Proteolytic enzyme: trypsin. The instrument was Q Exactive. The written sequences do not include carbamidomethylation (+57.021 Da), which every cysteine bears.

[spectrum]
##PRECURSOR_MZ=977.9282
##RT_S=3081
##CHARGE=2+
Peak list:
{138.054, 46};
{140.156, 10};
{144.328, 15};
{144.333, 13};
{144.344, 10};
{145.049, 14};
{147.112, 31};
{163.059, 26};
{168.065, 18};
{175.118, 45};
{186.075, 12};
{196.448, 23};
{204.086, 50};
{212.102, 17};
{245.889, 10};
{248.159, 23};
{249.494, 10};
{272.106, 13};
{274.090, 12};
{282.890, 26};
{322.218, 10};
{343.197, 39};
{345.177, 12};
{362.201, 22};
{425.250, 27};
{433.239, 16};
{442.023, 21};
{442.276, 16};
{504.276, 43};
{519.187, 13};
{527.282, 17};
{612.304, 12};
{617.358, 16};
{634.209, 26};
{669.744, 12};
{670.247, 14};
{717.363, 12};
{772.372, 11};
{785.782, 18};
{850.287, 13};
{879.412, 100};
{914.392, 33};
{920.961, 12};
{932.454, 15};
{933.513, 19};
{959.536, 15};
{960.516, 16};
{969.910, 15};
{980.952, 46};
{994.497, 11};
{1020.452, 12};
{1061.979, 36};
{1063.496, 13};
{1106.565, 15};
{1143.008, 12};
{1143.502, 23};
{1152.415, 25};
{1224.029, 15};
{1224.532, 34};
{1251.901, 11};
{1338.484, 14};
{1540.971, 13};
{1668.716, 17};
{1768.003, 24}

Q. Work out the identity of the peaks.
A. 147.11 y1, 248.16 y2, 272.11 b2-NH3, 345.18 y3-NH3, 362.20 y3, 433.24 y4, 504.28 y5, 519.19 b4, 617.36 y6, 634.21 b5, 669.74 b11++, 670.25 b11++ isotope, 850.29 b7, 1152.42 b10, 1338.48 b11

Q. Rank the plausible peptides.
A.
1. KCDDDSETSNWIAANTK - 0.99

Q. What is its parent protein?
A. RBR-type E3 ubiquitin transferase (ARIH1, A0A671V684), residues 318 to 334.

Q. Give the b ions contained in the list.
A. b4, b5, b7, b10 and b11.